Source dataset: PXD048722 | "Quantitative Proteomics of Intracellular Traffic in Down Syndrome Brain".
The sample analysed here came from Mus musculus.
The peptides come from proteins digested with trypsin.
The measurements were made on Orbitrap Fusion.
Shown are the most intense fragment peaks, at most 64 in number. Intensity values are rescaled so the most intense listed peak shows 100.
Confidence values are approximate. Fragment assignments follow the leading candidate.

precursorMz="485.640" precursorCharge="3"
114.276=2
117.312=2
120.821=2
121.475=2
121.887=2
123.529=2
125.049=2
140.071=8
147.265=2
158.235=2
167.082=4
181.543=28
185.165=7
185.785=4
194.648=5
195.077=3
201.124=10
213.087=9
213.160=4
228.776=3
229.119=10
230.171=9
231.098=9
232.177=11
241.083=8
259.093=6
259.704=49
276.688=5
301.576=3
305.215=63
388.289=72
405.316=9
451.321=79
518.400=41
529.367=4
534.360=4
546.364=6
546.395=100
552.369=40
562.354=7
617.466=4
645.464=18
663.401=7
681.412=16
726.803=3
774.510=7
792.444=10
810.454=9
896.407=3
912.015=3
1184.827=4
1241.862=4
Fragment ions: b2 (546.395), y1 (451.321), cleaved tag (305.215), a2 (518.400), y2 (552.369), b3 (645.464), y3 (681.412), int(VE) (229.119), y4-H2O (792.444), int(VE-CO) (201.124), a1 (405.316), int(ET-H2O) (213.087), y4 (810.454), int(ET) (231.098), int(EE-H2O) (241.083), b4 (774.510), y3-H2O (663.401), int(LV-CO) (185.165), int(EE) (259.093), y2(2+) (276.688), y2-H2O (534.360), b2-NH3 (529.367), a3 (617.466), int(LV) (213.160)
Call: K[TMTpro]LVEETK[TMTpro] (confidence 75%); or [TMTpro]-KLVEETK[TMTpro] (confidence 10%)
Taxon: Mus musculus